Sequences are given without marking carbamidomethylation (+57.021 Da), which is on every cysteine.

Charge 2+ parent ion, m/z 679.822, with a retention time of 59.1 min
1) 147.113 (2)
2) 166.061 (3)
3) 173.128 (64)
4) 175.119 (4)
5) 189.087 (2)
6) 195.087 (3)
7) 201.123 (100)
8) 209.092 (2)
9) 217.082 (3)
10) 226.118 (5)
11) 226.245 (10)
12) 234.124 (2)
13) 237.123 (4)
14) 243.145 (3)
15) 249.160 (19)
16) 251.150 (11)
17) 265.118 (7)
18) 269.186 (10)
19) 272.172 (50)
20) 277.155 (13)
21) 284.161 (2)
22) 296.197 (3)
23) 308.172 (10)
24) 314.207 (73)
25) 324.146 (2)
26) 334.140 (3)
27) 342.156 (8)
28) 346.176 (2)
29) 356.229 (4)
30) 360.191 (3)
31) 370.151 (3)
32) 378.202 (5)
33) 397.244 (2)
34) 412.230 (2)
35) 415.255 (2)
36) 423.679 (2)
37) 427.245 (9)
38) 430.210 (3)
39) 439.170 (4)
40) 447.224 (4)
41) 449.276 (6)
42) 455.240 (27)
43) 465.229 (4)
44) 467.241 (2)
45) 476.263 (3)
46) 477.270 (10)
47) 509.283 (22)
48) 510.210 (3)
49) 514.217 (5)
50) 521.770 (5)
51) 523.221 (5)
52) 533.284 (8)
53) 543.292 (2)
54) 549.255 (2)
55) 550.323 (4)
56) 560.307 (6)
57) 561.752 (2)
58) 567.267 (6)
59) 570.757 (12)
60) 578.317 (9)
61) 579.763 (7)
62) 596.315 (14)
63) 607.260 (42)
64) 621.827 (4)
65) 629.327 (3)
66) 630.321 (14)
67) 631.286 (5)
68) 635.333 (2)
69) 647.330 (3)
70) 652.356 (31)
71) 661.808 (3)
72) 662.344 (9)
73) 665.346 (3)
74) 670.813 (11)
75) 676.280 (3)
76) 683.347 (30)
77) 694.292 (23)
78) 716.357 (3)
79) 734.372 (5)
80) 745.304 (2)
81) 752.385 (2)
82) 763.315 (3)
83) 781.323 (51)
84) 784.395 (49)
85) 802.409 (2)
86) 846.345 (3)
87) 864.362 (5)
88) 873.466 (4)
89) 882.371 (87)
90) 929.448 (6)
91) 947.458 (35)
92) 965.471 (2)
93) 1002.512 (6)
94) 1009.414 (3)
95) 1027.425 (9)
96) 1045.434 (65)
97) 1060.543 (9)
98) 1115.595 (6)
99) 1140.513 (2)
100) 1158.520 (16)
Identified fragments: 175.12 (y1 +R); 272.17 (y2 +P); 439.17 (y3 +S(ph)); 510.21 (y4 +A); 607.26 (y5 +P); 694.29 (y6 +S); 781.32 (y7 +S); 882.37 (y8 +T); 1045.43 (y9 +Y); 523.22 (y9++); 1158.52 (y10 +L); 579.76 (y10++); 201.12 (b2 +SL); 314.21 (b3 +L); 477.27 (b4 +Y); 578.32 (b5 +T); 665.35 (b6 +S); 752.39 (b7 +S); 412.23 (y4-H3PO4); 509.28 (y5-H3PO4); 596.32 (y6-H3PO4); 676.28 (y6-H2O); 683.35 (y7-H3PO4); 763.32 (y7-H2O); 784.40 (y8-H3PO4); 864.36 (y8-H2O); 947.46 (y9-H3PO4); 1027.43 (y9-H2O); 514.22 (y9-H2O++); 1060.54 (y10-H3PO4); 1140.51 (y10-H2O); 570.76 (y10-H2O++); 296.20 (b3-H2O); 560.31 (b5-H2O); 734.37 (b7-H2O); 173.13 (a2); 449.28 (a4); 550.32 (a5); 670.81 (precursor-H2O++); 189.09 (internal TS); 237.12 (internal YT-CO); 249.16 (internal LY-CO); 265.12 (internal YT); 277.16 (internal LY); 360.19 (internal LYT-H2O); 378.20 (internal LYT)
What it could be:
1. SLLYTSSPAS(ph)PR (99%)
Mods: phosphorylation on S10; Calculated monoisotopic mass: 1357.6279 Da; Bond coverage: 10 of 11; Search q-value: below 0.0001; Residues whose order the peaks leave open: S1-L2

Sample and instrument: This sample is of Arabidopsis thaliana origin. Conditions of this sample: strain: Col-0; genotype: wild type; material: root; treatment: abscisic acid (ABA); dose: 50 µM; time: 0 min; extract: phosphopeptide enrichment (HAMMOC). The proteins were cleaved with trypsin. Instrument = Q Exactive; fragmentation = HCD.